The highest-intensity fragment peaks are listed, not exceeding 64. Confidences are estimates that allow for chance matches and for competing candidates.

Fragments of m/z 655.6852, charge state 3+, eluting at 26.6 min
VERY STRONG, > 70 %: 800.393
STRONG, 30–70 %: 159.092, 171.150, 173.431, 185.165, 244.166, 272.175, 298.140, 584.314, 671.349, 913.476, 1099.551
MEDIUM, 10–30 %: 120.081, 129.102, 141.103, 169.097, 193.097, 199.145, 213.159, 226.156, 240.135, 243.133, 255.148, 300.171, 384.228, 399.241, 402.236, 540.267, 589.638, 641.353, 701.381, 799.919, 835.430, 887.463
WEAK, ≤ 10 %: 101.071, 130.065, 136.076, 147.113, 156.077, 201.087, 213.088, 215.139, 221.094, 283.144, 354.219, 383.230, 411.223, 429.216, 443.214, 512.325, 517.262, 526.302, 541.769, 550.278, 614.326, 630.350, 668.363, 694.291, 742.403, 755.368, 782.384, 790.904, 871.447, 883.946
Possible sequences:
1. VVPAEIEKPDWAIDGTPK (prob. 0.99)
Modifications: none
Formula: C90H141N21O28
Theoretical neutral mass: 1964.0255 Da
Bond coverage: 12 of 17
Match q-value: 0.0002
Precursor neutral mass: 1964.034 Da
Fragment annotation: y1 +K at 147.11 | y2 +P at 244.17 | y4 +GT at 402.24 | y5 +D at 517.26 | y6 +I at 630.35 | y7 +A at 701.38 | y8 +W at 887.46 | y10 +PD at 1099.55 | y10^2+ at 550.28 | y11^2+ +K at 614.33 | y14^2+ +EIE at 799.92 | y15^2+ +A at 835.43 | y16^2+ +P at 883.95 | y16^3+ at 589.64 | b2 +VV at 199.15 | b12^2+ at 668.36 | y1-H2O at 129.10 | y2-H2O at 226.16 | y4-H2O at 384.23 | y10-NH3^2+ at 541.77 | y14-H2O^2+ at 790.90 | a2 at 171.15 | int(PAE) at 298.14 | int(PAEI) at 411.22 | int(AEIE) at 443.21 | int(PAEIE) at 540.27 | imm W at 159.09

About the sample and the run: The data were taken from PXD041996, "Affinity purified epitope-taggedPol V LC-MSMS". The sample analysed here came from Arabidopsis thaliana. RNA polymerase V was affinity purified from an Arabidopsis thaliana T87 cell line stably expressing FLAG-tagged NRPE1 and analysed by LC-MS/MS to confirm its subunit composition, supporting a cryo-EM structure of the Pol V elongation complex bound to KTF1. A single run was acquired. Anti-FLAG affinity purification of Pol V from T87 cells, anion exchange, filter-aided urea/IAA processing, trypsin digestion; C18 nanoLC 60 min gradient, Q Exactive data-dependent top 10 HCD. Conditions of this sample: strain: T87 cell line; material: cultured cells; genotype: stably expressing 3xFLAG-10xHis-NRPE1 and GFP; extract: anti-FLAG affinity purified Pol V complex; medium: JPL3 medium. Proteins were proteolysed with trypsin. The spectra come from Q Exactive, and fragmentation was by HCD.